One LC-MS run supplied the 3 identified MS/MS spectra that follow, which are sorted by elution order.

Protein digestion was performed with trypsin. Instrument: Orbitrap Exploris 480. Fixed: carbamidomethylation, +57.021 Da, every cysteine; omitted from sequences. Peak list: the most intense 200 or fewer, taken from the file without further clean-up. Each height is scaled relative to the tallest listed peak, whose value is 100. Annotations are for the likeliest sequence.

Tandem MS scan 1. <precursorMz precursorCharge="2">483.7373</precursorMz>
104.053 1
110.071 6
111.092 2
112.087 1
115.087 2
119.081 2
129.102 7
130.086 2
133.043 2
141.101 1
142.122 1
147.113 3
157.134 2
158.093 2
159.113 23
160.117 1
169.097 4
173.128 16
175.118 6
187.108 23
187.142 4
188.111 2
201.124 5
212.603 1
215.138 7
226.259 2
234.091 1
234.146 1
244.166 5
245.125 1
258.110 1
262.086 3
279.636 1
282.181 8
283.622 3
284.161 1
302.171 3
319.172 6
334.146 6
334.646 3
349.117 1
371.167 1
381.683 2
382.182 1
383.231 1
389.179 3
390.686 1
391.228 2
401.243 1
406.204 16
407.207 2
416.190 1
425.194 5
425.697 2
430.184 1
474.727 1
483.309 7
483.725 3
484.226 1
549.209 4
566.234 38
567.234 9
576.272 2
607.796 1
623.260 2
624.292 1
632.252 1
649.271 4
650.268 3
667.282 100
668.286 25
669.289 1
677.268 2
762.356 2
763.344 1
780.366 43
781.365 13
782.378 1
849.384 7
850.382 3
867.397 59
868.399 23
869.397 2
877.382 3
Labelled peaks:
y(3)+: 319.172
y(4)+: 406.204
y(5)+: 566.234
y(5)++: 283.622
y(6)+: 667.282
y(6)++: 334.146
y(7)+: 780.366
y(7)++: 390.686
y(8)+: 867.397
b(2)+: 187.108
b(4)+: 401.243
y(2)-NH3+: 245.125
y(4)-NH3+: 389.179
y(5)-NH3+: 549.209
y(6)-H2O+: 649.271
y(7)-H2O+: 762.356
y(7)-NH3+: 763.344
y(7)-H2O++: 381.683
y(8)-H2O+: 849.384
y(8)-H2O++: 425.194
b(2)-H2O+: 169.097
b(3)-H2O+: 282.181
b(4)-H2O+: 383.231
a(2)+: 159.113
parent-H2O++: 474.727
internal-SI-CO: 173.128
internal-SI: 201.124
internal-IT: 215.138
internal-TC-CO: 234.091
internal-TC: 262.086
internal-SIT-H2O: 284.161
internal-SIT: 302.171
internal-TCS: 349.117
R-NH3 immonium: 112.087
C(cam) immonium: 133.043
a(2)+ iso1: 160.117
b(2)+ iso1: 188.111
y(6)++ iso1: 334.646
y(7)-H2O++ iso1: 382.182
y(4)+ iso1: 407.207
y(8)-H2O++ iso1: 425.697
y(5)+ iso1: 567.234
y(6)-H2O+ iso1: 650.268
y(6)+ iso1: 668.286
y(6)+ iso2: 669.289
y(7)+ iso1: 781.365
y(8)-H2O+ iso1: 850.382
y(8)+ iso1: 868.399
y(8)+ iso2: 869.397
Peptide candidates:
1. VSITCSGRS, probability 0.99
Mass error: +0.0 ppm | Cleavages seen: 6 of 8

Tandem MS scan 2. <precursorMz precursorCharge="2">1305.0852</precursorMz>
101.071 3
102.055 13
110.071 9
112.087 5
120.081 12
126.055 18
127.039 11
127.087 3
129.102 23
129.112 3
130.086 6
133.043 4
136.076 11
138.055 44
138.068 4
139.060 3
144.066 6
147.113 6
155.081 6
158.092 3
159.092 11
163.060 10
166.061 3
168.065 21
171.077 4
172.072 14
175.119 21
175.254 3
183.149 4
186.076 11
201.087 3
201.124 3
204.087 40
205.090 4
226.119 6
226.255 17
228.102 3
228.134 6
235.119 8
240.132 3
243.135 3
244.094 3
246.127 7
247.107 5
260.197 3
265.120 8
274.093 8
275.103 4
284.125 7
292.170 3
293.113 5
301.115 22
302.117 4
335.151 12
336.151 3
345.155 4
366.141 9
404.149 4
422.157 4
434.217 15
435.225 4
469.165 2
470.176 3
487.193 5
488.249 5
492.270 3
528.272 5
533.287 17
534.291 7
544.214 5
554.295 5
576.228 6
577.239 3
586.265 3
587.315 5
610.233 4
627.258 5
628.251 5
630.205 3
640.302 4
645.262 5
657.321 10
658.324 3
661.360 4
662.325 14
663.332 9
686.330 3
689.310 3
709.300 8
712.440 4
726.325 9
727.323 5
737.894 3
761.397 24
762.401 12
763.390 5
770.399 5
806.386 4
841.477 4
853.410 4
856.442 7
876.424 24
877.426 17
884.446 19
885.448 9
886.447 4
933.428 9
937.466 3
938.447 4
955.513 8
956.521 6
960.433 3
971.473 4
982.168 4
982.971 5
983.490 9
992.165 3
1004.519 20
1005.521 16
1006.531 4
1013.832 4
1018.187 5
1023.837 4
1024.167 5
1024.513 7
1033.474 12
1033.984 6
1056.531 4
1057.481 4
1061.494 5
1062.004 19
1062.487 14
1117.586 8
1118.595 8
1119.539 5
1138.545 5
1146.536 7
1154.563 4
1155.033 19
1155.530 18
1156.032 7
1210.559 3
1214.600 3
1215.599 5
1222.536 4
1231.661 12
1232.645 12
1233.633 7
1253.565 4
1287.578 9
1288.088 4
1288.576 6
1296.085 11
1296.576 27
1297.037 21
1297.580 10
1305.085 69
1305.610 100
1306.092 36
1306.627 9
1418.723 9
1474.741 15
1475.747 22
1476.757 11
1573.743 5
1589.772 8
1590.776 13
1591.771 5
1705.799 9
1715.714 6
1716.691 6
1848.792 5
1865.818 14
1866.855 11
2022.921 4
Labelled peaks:
y(1)+: 175.119
y(2)+: 335.151
y(3)+: 434.217
y(4)+: 533.287
y(5)+: 662.325
y(6)+: 761.397
y(7)+: 876.424
y(8)+: 1004.519
y(9)+: 1117.586
y(10)+: 1232.645
y(11)+: 1418.723
y(12)+: 1475.747
y(13)+: 1590.776
y(14)+: 1705.799
y(14)++: 853.410
y(15)+: 1865.818
y(15)++: 933.428
y(17)++: 1033.474
y(19)++: 1155.033
b(2)+: 172.072
b(3)+: 301.115
b(4)+: 487.193
b(5)+: 544.214
b(6)+: 645.262
y(1)-NH3+: 158.092
y(10)-H2O+: 1214.600
y(10)-NH3+: 1215.599
y(13)-NH3+: 1573.743
y(15)-NH3+: 1848.792
y(20)-H2O++: 1210.559
b(4)-NH3+: 470.176
b(6)-H2O+: 627.258
b(7)-H2O+: 726.325
b(15)-H2O+: 1715.714
b(15)-NH3+: 1716.691
parent-H2O++: 1296.085
parent-NH3++: 1296.576
internal-TV: 201.124
internal-WN[+0.9840]: 302.117
internal-WGT: 345.155
E immonium: 102.055
R-NH3 immonium: 112.087
R immonium: 129.112
C(cam) immonium: 133.043
W immonium: 159.092
y(2)+ iso1: 336.151
y(4)+ iso1: 534.291
y(5)+ iso1: 663.332
b(7)-H2O+ iso1: 727.323
y(6)+ iso1: 762.401
y(7)+ iso1: 877.426
y(8)+ iso1: 1005.521
y(8)+ iso2: 1006.531
y(17)++ iso1: 1033.984
y(9)+ iso1: 1118.595
y(19)++ iso1: 1155.530
y(19)++ iso2: 1156.032
y(12)+ iso1: 1476.757
y(13)+ iso1: 1591.771
Peptide candidates:
1. NGEWGTVCDDGWN[+0.9840]LKDVEVVCR, probability 0.90
Mass error: +9.0 ppm | Cleavages seen: 20 of 21

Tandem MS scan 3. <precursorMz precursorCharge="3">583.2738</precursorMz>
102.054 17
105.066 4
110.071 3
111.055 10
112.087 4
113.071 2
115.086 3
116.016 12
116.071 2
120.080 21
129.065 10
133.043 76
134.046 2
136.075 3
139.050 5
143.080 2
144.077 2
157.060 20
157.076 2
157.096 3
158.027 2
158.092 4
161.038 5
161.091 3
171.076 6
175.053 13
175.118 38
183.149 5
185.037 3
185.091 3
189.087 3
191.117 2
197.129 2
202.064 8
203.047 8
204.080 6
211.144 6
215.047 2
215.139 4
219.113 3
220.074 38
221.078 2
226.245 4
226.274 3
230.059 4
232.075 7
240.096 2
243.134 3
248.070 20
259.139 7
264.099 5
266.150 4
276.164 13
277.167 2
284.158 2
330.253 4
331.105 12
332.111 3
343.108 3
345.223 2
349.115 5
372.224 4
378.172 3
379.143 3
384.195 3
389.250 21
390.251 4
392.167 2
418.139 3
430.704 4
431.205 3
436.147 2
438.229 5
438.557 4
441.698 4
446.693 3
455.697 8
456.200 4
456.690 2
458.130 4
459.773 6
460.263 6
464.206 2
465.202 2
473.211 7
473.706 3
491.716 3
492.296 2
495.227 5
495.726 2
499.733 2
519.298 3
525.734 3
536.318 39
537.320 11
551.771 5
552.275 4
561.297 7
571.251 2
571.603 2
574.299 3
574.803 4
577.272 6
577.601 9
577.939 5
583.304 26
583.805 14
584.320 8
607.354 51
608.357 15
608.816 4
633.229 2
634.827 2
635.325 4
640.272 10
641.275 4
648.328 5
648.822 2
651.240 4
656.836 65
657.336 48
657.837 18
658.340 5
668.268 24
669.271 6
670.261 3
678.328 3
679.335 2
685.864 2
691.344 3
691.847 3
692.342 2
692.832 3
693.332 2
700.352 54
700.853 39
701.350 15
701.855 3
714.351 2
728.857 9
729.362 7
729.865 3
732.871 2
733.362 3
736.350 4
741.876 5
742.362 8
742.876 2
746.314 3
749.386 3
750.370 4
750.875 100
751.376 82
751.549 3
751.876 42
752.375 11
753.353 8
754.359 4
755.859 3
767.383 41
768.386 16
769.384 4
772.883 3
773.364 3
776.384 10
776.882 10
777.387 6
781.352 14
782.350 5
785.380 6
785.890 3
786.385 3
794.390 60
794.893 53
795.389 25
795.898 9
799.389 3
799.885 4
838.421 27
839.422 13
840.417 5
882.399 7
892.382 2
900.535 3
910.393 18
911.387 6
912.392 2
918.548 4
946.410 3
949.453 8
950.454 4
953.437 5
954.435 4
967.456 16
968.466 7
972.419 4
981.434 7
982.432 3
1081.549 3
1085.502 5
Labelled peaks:
y(1)+: 175.118
y(2)+: 276.164
y(3)+: 389.250
y(4)+: 536.318
y(5)+: 607.354
y(6)+: 767.383
y(6)++: 384.195
y(7)+: 838.421
y(8)++: 495.227
y(9)++: 551.771
y(11)++: 656.836
y(12)++: 700.352
y(13)++: 750.875
y(14)++: 794.390
b(2)+: 248.070
b(3)+: 349.115
b(4)+: 436.147
b(8)+: 910.393
b(9)+: 981.434
y(1)-NH3+: 158.092
y(2)-NH3+: 259.139
y(3)-NH3+: 372.224
y(8)-NH3+: 972.419
y(9)-NH3+: 1085.502
y(11)-NH3++: 648.328
y(12)-H2O++: 691.344
y(13)-H2O++: 741.876
y(13)-NH3++: 742.362
y(14)-H2O++: 785.380
b(2)-H2O+: 230.059
b(3)-H2O+: 331.105
b(4)-H2O+: 418.139
b(8)-H2O+: 892.382
a(1)+: 133.043
a(2)+: 220.074
a(8)+: 882.399
a(9)+: 953.437
parent-H2O+++: 577.272
parent-NH3+++: 577.601
internal-SP-CO: 157.096
internal-ST-CO: 161.091
internal-ST-H2O: 171.076
internal-PL-CO: 183.149
internal-SP: 185.091
internal-ST: 189.087
internal-AF-CO: 191.117
internal-LT-H2O: 197.129
internal-AC-CO: 204.080
internal-PL: 211.144
internal-LT: 215.139
internal-AF: 219.113
internal-AC: 232.075
internal-CAF: 379.143
R-NH3 immonium: 112.087
F immonium: 120.080
a(1)+ iso1: 134.046
a(2)+ iso1: 221.078
y(2)+ iso1: 277.167
b(3)-H2O+ iso1: 332.111
y(3)+ iso1: 390.251
y(8)++ iso1: 495.726
y(4)+ iso1: 537.320
y(9)++ iso1: 552.275
parent-NH3+++ iso1: 577.939
y(5)+ iso1: 608.357
y(11)++ iso1: 657.336
y(11)++ iso2: 657.837
y(11)++ iso3: 658.340
y(12)-H2O++ iso1: 691.847
y(12)-H2O++ iso2: 692.342
y(12)++ iso1: 700.853
y(12)++ iso2: 701.350
y(12)++ iso3: 701.855
y(13)++ iso1: 751.376
y(13)++ iso2: 751.876
y(13)++ iso3: 752.375
y(6)+ iso1: 768.386
y(6)+ iso2: 769.384
y(14)++ iso1: 794.893
y(14)++ iso2: 795.389
y(7)+ iso1: 839.422
a(9)+ iso1: 954.435
b(9)+ iso1: 982.432
Peptide candidates:
1. CSTSPLLEACAFLTR and a sodium ion in place of a proton (+21.982 Da), position not fixed by the fragments, probability 0.90